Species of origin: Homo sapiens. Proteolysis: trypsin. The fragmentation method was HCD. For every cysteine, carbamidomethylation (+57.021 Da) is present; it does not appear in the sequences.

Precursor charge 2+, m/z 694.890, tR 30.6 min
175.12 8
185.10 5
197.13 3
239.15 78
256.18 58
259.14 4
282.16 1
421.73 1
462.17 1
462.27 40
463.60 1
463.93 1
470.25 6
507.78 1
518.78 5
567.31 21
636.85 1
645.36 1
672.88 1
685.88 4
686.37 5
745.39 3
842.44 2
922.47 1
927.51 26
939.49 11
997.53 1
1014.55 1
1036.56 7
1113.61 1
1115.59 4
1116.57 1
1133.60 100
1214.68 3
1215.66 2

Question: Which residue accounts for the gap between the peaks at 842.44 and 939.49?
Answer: The gap comes to 97.05. The residue that fits is proline (P), residue mass 97.05.

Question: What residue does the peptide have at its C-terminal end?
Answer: That is arginine (R).

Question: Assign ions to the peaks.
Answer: 175.12: y1 +R, 462.27: y4 +SVT, 745.39: y7 +PAD, 842.44: y8 +P, 421.73: y8²⁺, 939.49: y9 +P, 470.25: y9²⁺, 1036.56: y10 +P, 518.78: y10²⁺, 1133.60: y11 +P, 567.31: y11²⁺, 645.36: y12²⁺ +R, 256.18: b2 +VR, 927.51: b9, 1014.55: b10 +S, 507.78: b10²⁺, 1113.61: b11 +V, 1214.68: b12 +T, 259.14: y2-NH3, 922.47: y9-NH3, 1115.59: y11-H2O, 1116.57: y11-NH3, 636.85: y12-NH3²⁺, 239.15: b2-NH3, 997.53: b10-NH3, 685.88: precursor-H2O²⁺, 686.37: precursor-NH3²⁺

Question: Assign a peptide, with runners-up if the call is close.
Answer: {"VRPPPPPADSVTR": "almost certain, 99%"}

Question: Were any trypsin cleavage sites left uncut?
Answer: None were missed.

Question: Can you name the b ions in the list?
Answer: b2, b9, b10, b11 and b12.